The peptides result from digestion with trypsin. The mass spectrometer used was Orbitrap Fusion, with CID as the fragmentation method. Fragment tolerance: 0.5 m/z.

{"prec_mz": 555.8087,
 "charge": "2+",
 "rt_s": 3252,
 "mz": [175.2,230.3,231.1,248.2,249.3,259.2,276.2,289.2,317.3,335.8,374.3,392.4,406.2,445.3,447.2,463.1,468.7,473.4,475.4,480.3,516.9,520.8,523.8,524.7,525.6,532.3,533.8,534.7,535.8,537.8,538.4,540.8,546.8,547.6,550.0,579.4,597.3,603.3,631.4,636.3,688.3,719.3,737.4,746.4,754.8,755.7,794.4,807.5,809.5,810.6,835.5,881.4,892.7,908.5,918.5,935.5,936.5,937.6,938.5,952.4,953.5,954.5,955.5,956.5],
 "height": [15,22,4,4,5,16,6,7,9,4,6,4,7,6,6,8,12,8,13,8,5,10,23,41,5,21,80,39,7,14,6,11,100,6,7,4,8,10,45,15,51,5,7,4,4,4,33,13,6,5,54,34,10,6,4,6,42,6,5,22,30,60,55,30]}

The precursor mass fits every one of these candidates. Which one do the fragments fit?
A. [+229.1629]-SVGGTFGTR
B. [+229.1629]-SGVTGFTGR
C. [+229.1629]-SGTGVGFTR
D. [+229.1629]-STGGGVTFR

Answer: C

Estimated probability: 99%
Fragment annotation:
- y1, 175.2
- y2-17, 259.2
- y2, 276.2
- a1, 289.2
- b1, 317.3
- b2, 374.3
- y3-17, 406.2
- a3, 447.2
- y4-17, 463.1
- b3, 475.4
- y4, 480.3
- b4, 532.3
- precursor-18^2, 546.8
- y5, 579.4
- b5, 631.4
- y6, 636.3
- b6, 688.3
- y7-18, 719.3
- y7, 737.4
- y8, 794.4
- a7, 807.5
- b7, 835.5
- a8, 908.5
- b8-18, 918.5
- b8, 936.5
- b8 M+1, 937.6